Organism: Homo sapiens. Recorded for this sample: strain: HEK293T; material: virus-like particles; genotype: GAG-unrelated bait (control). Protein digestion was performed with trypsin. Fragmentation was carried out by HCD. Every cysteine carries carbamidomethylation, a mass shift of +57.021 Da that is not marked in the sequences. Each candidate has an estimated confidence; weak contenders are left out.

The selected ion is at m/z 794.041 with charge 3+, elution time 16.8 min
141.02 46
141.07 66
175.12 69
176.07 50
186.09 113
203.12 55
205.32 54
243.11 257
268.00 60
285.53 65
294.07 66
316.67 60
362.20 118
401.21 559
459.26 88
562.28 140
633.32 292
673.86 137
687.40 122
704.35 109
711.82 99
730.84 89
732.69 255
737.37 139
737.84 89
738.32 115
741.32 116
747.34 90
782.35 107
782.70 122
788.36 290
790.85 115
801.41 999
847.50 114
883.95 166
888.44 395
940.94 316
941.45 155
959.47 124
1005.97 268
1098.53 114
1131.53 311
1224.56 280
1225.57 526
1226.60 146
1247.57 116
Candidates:
* ANGQENGHVKVN[Deamidated]GDASPAAAESGAK (toss-up)
* ANGQEN[Deamidated]GHVKVNGDASPAAAESGAK (long shot)
Protein: Myristoylated alanine-rich C-kinase substrate (MARCKS, P29966)
Residues: 31-55
Taxon: Homo sapiens
Labelled peaks (first sequence):
186.09 → b2
243.11 → b3
362.20 → y4
401.21 → y9(2+)
562.28 → y6
633.32 → y7
704.35 → y8
737.84 → b15-H2O(2+)
738.32 → b15-NH3(2+)
788.36 → precursor-NH3(3+)
801.41 → y9
888.44 → y10
959.47 → y11
1131.53 → y13